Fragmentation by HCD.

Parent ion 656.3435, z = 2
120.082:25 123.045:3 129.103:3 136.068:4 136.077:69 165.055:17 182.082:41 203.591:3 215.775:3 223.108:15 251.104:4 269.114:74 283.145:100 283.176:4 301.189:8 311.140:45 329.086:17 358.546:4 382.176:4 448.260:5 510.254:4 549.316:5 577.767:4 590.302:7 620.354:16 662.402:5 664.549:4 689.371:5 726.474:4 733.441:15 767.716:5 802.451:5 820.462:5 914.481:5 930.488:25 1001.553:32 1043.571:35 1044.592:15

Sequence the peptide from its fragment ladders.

Precursor record: m/z 656.3435 | charge 2+ | neutral mass 1310.672 Da.

We read the y series from the C-terminus, starting from water plus a proton (19.018):
y1 182.082: +163.064 = Y
y2 269.114: +87.032 = S
y ion 590.302: +321.188 = a gap (residues unknown)
y ion 689.371: +99.069 = V
y ion 802.451: +113.080 = L/I
y ion 1001.553: +199.102 = possibly A + Q
Gap from the last y ion to MH+: 310.13 = possibly F + Y

b series, N-terminal end first, starting from the mass of a proton (1.007):
b2 311.140: +310.133 = possibly F + Y
b3 382.176: +71.036 = A
b ion 930.488: +548.312 = a gap (residues unknown)
b ion 1043.571: +113.083 = L/I
Remainder from the last b ion to MH+ minus water: 250.10 = possibly S + Y

b 382.176 plus y 802.451 differs from the neutral mass plus two protons by 128.06 = Q
b 930.488 plus y 590.302 differs from the neutral mass plus two protons by 208.10 = possibly A + H

Reading, N- to C-terminus: (310.133 Da)AQLV(208.10 Da)LSY (unresolved stretches are given as masses). I and L are not distinguished.

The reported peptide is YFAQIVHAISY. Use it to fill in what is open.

- YF: calculated 310.132, observed 310.133
- HA: calculated 208.096, observed 208.10
Its calculated mass is 1310.666 Da, and the precursor gives 1310.672.

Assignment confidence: high
Peaks accounted for:
ion	m/z
imm(F)	120.08
imm(Y)	136.08
y1	182.08
y2-H2O	251.10
y2	269.11
a2	283.15
b2	311.14
b3	382.18
y5	590.30
y6	689.37
y7	802.45
b8	930.49
y9	1001.55
b9	1043.57